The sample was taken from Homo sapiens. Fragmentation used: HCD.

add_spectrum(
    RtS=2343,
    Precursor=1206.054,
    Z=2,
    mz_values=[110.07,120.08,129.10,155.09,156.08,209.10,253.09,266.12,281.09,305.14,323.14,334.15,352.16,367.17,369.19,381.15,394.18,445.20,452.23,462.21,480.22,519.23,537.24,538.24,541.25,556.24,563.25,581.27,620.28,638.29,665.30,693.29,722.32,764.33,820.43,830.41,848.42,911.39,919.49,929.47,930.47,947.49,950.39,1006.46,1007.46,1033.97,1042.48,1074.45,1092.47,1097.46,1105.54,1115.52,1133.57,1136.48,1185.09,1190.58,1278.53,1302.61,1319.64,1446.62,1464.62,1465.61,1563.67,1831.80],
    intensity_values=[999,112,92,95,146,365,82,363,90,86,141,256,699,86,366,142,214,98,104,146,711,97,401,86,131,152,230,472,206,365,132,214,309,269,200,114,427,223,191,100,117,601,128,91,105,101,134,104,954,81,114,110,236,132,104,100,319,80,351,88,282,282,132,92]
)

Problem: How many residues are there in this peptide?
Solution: The peptide is 22 residues long.

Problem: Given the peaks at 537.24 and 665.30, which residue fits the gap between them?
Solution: The residue mass of glutamine (Q) is 128.06, which matches the gap of 128.06.

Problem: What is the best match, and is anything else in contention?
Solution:
  VDHQTGPIVWGEPGTN(deam)GQHAFY, probability 99%

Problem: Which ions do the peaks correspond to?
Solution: y4 = 537.24, y5 = 665.30, y6 = 722.32, y10 = 1092.47, y12 = 1278.53, y13 = 1464.62, y14 = 1563.67, b3 = 352.16, b4 = 480.22, b5 = 581.27, b6 = 638.29, b8 = 848.42, b9 = 947.49, b10 = 1133.57, b11 = 1190.58, b12 = 1319.64, b19++ = 1006.46, b21++ = 1115.52, y4-H2O = 519.23, y10-H2O = 1074.45, b3-H2O = 334.15, b4-H2O = 462.21, b5-H2O = 563.25, b6-H2O = 620.28, b8-H2O = 830.41, b12-NH3 = 1302.61, a4 = 452.23, a8 = 820.43, a9 = 919.49, int HA = 209.10, int DH = 253.09, int HQ = 266.12, int GQH = 323.14, int HQT = 367.17, int DHQ = 381.15, int GQHA = 394.18, int PGTN(deam)GQ = 556.24, Imm-H = 110.07, Imm-F = 120.08

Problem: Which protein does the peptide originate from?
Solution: Glucose-6-phosphate isomerase (GPI, P06744), residues 371 to 392.

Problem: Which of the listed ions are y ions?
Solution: y4, y5, y6, y10, y12, y13 and y14.

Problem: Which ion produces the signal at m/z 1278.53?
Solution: The signal at m/z 1278.53 is annotated y12: the last 12 residues (GEPGTNGQHAFY), charge 1+.

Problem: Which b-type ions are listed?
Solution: b3, b4, b5, b6, b8, b9, b10, b11, b12, b19 and b21.